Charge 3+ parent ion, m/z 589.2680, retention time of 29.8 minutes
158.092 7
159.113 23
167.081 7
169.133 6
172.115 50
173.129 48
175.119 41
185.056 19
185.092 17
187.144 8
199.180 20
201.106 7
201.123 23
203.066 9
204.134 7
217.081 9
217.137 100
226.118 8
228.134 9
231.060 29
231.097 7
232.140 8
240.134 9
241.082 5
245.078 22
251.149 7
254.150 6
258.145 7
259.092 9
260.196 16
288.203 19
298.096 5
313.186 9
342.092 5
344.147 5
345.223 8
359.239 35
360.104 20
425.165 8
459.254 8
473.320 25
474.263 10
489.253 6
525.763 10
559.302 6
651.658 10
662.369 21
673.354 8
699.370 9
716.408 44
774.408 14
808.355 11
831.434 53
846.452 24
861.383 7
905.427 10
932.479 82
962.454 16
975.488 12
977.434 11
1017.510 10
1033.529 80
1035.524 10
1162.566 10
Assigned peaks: 204.134 y2+ +GK, 473.320 y4+ +LR, 716.408 y6+ +NE, 831.434 y7+ +D, 932.479 y8+ +T, 1033.529 y9+ +T, 1162.566 y10+ +E, 699.370 y6-NH3+, 217.137 a2+, 342.092 internal DDE-H2O, 344.147 internal LDD, 360.104 internal DDE
Call: MLDDEETTDNELRGK (secure)
Precursor error: -0.8 ppm | Residues the ladder does not order: M1-E5, N10-E11, L12-R13, G14-K15

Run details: Recorded for this sample: organism: Carassius carassius. Proteins were subjected to digestion with trypsin. Data acquired on Q Exactive.